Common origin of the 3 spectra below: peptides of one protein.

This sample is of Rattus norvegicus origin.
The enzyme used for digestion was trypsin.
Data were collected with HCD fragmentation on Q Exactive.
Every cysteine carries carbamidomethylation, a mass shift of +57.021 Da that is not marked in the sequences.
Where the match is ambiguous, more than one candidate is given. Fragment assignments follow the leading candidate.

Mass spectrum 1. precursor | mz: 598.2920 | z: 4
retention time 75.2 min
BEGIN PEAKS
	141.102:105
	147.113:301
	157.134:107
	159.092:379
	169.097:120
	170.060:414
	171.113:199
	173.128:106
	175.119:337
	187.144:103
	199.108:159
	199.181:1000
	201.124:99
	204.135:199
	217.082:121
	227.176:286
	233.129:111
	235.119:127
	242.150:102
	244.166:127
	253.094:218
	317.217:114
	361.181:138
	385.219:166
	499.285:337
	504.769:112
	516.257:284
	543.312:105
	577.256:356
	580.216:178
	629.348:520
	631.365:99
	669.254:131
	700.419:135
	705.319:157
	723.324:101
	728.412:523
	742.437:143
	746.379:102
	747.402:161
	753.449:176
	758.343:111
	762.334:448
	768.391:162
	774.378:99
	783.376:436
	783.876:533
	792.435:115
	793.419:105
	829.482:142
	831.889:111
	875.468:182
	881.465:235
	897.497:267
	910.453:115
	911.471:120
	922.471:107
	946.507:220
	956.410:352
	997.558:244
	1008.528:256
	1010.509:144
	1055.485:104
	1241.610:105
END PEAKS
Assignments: 728.412 -> b6, 629.348 -> b5, 762.334 -> y7, 577.256 -> y5, 956.410 -> y9, 175.119 -> y1, 516.257 -> b4, 946.507 -> b8, 875.468 -> b7, 385.219 -> b3, 705.319 -> y6, 361.181 -> y3, 700.419 -> a6, 758.343 -> y14^2, 1055.485 -> y10, 746.379 -> b13^2
Sequence: RLDMLVFAHDHVGHGQSEGER (99%)

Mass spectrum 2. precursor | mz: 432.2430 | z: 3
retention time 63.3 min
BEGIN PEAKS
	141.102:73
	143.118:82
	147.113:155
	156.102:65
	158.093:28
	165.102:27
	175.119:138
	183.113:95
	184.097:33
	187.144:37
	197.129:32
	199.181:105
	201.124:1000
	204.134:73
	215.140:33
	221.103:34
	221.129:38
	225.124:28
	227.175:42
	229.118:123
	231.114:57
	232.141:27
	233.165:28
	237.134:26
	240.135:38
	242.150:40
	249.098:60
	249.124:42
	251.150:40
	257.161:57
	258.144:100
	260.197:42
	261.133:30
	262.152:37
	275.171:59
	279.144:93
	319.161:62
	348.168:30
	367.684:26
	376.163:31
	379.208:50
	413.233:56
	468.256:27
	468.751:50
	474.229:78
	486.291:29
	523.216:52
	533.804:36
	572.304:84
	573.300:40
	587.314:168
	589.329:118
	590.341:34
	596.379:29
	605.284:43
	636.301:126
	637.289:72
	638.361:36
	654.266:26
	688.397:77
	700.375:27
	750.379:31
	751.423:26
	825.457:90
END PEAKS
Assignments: 201.124 -> a2, 147.113 -> y1, 229.118 -> b2, 589.329 -> y5, 199.181 -> LL-CO internal, 258.144 -> y2-NH3, 825.457 -> y7, 572.304 -> y5-NH3, 688.397 -> y6, 275.171 -> y2, 257.161 -> y2-H2O, 413.233 -> y7^2, 379.208 -> LQH internal, 468.751 -> y8-NH3^2, 227.175 -> LL internal, 242.150 -> LQ internal, 533.804 -> y9^2, 590.341 -> y10^2, 468.256 -> y8-H2O^2, 237.134 -> HV internal
Sequence: DLLQHVNTVQK (99%)

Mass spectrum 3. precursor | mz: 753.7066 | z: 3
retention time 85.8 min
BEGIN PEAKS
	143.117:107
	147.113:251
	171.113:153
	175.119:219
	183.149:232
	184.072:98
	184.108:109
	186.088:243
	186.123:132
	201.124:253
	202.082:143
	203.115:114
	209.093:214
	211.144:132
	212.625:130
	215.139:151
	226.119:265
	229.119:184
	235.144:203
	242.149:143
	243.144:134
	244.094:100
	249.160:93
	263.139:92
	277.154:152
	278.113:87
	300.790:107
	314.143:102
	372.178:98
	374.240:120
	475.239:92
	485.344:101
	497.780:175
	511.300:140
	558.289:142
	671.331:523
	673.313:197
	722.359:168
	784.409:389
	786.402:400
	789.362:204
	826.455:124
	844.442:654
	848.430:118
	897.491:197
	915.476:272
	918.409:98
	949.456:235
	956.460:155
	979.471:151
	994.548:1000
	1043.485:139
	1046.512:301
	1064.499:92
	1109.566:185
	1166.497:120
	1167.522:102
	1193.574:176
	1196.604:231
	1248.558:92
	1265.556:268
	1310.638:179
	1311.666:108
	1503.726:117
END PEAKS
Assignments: 994.548 -> y9, 671.331 -> y6, 786.402 -> b7, 784.409 -> y7, 1265.556 -> b11, 226.119 -> b2-NH3, 201.124 -> EV-CO internal, 147.113 -> y1, 949.456 -> b8, 183.149 -> PL-CO internal, 1196.604 -> y11, 897.491 -> y8, 673.313 -> b6, 1109.566 -> y10, 229.119 -> EV internal, 1310.638 -> y12, 497.780 -> y9^2, 956.460 -> y17-H2O^2, 277.154 -> LY internal, 202.082 -> NS internal, 558.289 -> b5, 511.300 -> y5, 243.144 -> b2, 211.144 -> PL internal, 374.240 -> y4, 184.072 -> NS-H2O internal, 249.160 -> LY-CO internal, 1248.558 -> b11-NH3, 475.239 -> b8^2, 278.113 -> YN internal
Sequence: NKSEVDLYNSDPLICHAGVK (99%)

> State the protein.
Monoglyceride lipase (Mgll, Q8R431).

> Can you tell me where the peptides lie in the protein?
RLDMLVFAHDHVGHGQSEGER (67-87), DLLQHVNTVQK (99-109), NKSEVDLYNSDPLICHAGVK (187-206).

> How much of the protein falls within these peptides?
Covered residues: 52/303 (17%).